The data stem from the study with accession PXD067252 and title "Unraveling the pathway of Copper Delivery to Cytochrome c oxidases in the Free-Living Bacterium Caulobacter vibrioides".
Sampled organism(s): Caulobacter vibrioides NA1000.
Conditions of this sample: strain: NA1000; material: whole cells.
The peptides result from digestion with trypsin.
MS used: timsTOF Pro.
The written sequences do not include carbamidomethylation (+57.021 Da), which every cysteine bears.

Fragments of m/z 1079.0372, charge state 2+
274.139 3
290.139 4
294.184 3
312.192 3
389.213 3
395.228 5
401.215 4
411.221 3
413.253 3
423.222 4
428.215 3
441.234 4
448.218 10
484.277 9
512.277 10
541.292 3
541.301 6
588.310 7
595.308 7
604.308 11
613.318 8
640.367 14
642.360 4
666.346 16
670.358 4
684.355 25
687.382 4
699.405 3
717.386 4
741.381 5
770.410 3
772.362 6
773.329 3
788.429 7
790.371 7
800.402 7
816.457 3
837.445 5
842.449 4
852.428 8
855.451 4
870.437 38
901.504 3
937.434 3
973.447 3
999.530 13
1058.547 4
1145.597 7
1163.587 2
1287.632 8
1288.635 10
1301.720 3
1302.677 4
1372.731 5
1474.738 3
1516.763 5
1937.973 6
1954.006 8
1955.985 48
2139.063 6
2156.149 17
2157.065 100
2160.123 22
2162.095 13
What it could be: {"AEPLTTAWPCEISLAQVDR": 0.99}
Modifications: only the fixed ones | Chemical formula: C94H149N25O31S | Calculated monoisotopic mass: 2156.0572 Da | Matched intensity: 48% | Bonds covered: 9 of 18 | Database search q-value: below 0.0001 | Protein match: DNA-binding protein (CCNA_01430, A0A0H3C6I2) | Protein's organism: Caulobacter vibrioides | Precursor neutral mass: 2156.060 Da | Residues whose order the peaks leave open: A1-L4, P9-E11, S13-L14, A15-Q16, V17-R19
Ions assigned: 274.139 -> TTA internal | 312.192 -> PLT internal | 389.213 -> y3 | 411.221 -> b4 | 441.234 -> EPLT internal | 484.277 -> a5 | 512.277 -> b5 | 588.310 -> y5 | 595.308 -> b6-H2O | 613.318 -> b6 | 666.346 -> b7-H2O | 670.358 -> PLTTAW internal | 684.355 -> b7 | 770.410 -> y7-H2O | 788.429 -> y7 | 852.428 -> b8-H2O | 870.437 -> b8 | 901.504 -> y8 | 1287.632 -> y11 | 1288.635 -> y11 iso1 | 2157.065 -> prec
Looks chimeric with: AVADALVSQGVSQNVLGVDWK, charge 2, m/z 1078.57; its peaks: 428.215 -> b5 | 448.218 -> y3 | 541.301 -> b6 | 604.308 -> y5 | 640.367 -> b7 | 816.457 -> y7 | 855.451 -> b9 | 1145.597 -> y10 | 1516.763 -> y14